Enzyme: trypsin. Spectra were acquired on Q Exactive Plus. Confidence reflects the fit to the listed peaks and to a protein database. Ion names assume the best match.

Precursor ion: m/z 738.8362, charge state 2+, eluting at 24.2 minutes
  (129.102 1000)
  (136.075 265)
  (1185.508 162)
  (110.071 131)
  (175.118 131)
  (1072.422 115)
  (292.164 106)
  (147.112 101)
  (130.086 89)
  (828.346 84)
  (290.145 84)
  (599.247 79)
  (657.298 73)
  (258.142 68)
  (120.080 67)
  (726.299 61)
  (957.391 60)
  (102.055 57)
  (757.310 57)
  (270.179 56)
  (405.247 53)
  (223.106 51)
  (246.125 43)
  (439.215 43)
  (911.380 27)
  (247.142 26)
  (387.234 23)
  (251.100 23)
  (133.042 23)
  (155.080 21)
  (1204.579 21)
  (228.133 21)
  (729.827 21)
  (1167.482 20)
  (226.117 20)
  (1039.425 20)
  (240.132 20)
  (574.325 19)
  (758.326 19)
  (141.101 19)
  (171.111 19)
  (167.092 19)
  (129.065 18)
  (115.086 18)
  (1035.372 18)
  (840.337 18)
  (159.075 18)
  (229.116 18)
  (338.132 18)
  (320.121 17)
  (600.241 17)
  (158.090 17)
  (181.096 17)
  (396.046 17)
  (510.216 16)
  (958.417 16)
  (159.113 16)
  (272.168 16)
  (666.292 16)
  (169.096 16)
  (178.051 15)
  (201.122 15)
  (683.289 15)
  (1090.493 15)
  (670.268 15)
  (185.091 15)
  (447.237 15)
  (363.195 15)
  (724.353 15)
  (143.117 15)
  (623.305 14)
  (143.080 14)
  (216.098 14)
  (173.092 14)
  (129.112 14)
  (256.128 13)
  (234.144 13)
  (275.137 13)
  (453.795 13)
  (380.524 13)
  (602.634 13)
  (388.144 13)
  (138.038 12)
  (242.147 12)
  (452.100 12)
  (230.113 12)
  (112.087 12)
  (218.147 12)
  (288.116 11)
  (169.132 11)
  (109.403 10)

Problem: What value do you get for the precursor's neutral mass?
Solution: That works out to 1475.658 Da: (m/z − 1.00728) × 2.

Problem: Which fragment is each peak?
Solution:
- 147.112: y1
- 439.215: y3
- 599.247: y4
- 757.310: y6
- 828.346: y7
- 957.391: y8
- 1072.422: y9
- 1185.508: y10
- 657.298: y11(2+)
- 292.164: b2
- 405.247: b3
- 129.102: y1-H2O
- 130.086: y1-NH3
- 258.142: y2-H2O
- 1167.482: y10-H2O
- 275.137: b2-NH3
- 387.234: b3-H2O
- 729.827: prec-H2O(2+)
- 230.113: internal ASA
- 288.116: internal EAS
- 102.055: imm(E)
- 133.042: imm(C(cam))
- 136.075: imm(Y)

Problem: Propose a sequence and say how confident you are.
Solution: YKLDEASAC[Carbamidomethyl]YEK [99%]

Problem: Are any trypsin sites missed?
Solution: Missed after K2; count 1.